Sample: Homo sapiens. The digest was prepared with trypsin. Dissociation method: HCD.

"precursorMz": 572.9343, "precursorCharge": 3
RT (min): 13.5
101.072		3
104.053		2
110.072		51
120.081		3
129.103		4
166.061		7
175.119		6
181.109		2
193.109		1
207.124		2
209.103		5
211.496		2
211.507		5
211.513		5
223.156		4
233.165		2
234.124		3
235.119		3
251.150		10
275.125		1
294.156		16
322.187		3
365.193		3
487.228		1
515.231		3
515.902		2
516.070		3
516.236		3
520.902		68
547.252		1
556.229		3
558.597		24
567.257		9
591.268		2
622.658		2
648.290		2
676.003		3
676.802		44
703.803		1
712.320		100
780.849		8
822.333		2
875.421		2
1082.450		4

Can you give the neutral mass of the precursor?
With 1.00728 as the proton mass, (m/z − 1.00728) × 3 = 1715.781 Da.

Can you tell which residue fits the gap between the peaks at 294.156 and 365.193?
The match is alanine (A): gap 71.037, residue mass 71.037.

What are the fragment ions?
101.07 imm(Q), 110.07 imm(H), 129.10 a1+, 175.12 y1+, 181.11 internal HA-CO, 209.10 internal HA, 294.16 b2+, 365.19 b3+, 520.90 y14+++, 567.26 parent-NH3+++, 591.27 y5+, 648.29 y11++, 676.80 y12++, 703.80 y13-NH3++, 712.32 y13++, 780.85 y14++, 822.33 y7+, 1082.45 y9+

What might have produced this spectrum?
(carb)-IHAGGRPYAC(cam)AQC(cam)GR - 99%